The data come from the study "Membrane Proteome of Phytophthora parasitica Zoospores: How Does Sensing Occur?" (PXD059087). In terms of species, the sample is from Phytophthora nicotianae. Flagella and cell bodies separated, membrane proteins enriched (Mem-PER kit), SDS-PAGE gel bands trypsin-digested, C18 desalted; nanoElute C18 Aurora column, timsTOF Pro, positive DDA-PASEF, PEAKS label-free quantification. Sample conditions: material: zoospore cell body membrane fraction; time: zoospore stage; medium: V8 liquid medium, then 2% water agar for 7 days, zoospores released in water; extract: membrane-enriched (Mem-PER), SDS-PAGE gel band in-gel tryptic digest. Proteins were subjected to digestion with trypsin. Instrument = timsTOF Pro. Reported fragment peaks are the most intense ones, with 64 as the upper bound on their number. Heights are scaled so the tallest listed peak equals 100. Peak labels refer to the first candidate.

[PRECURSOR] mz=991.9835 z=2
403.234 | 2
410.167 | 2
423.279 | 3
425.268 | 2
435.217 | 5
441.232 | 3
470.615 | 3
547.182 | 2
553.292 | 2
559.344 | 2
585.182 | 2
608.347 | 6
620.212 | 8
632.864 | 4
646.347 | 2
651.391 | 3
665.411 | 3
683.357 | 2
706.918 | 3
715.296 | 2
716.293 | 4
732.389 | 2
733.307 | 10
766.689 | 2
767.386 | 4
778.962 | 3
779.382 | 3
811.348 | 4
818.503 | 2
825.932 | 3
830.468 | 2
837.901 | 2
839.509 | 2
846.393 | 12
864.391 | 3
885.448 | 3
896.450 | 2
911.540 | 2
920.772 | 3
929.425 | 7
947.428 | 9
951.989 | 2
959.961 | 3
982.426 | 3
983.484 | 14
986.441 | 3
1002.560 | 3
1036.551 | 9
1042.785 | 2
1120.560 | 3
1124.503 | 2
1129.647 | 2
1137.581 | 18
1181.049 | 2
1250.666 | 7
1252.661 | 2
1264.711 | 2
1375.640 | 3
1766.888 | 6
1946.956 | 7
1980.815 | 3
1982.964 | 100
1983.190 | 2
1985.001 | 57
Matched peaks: 608.347 = y5; 620.212 = b6; 715.296 = b7-18; 733.307 = b7; 846.393 = b8; 929.425 = b9-18; 947.428 = b9; 983.484 = prec-17^2; 986.441 = b10-18; 1036.551 = y9; 1120.560 = y10-17; 1137.581 = y10; 1250.666 = y11; 1375.640 = b13; 1766.888 = y16; 1982.964 = prec
Peptide candidates:
1. SENSSDLLTGEELGQLYK	highly likely, 90%
Modified residues: none
Formula: C84H135N21O34
Theoretical neutral mass: 1981.9480 Da
Precursor error: +2.2 ppm
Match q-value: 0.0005
Measured neutral mass: 1981.952 Da
Residues the ladder does not order: S1-E2, N3-D6, G10-L13, G14-K18